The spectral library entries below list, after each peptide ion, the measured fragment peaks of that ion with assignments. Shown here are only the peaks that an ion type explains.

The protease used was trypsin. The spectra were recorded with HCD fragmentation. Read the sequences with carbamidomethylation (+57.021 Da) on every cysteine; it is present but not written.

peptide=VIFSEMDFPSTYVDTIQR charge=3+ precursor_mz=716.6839
167.081 5 "PS-H2O internal"
175.119 13 "y(1)"
185.092 5 "PS internal"
185.165 65 "a(2)"
207.113 5 "FS-CO internal"
213.160 34 "b(2)"
217.082 9 "SE internal"
217.097 4 "FS-H2O internal"
235.107 10 "FS internal"
247.074 5 "MD internal"
263.102 5 "DF internal"
268.129 7 "PST-H2O internal"
286.139 6 "PST internal"
286.151 5 "y(2)-NH3"
303.177 10 "y(2)"
346.140 11 "FSE-H2O internal"
358.106 5 "EMD-H2O internal"
360.228 9 "b(3)"
364.150 8 "FSE internal"
376.117 4 "EMD internal"
394.143 6 "MDF internal"
416.261 10 "y(3)"
463.149 10 "SEMD internal"
517.309 42 "y(4)"
558.292 6 "b(5)-H2O"
576.301 6 "b(5)"
581.300 6 "y(10)-H2O++"
590.303 16 "y(10)++"
632.335 100 "y(5)"
731.404 73 "y(6)"
804.357 5 "b(7)-H2O"
822.369 23 "b(7)"
894.466 52 "y(7)"
969.437 18 "b(8)"
995.512 34 "y(8)"
1082.545 36 "y(9)"
1161.587 20 "y(10)-H2O"
1179.597 58 "y(10)"
1326.662 6 "y(11)"
P(correct): 99%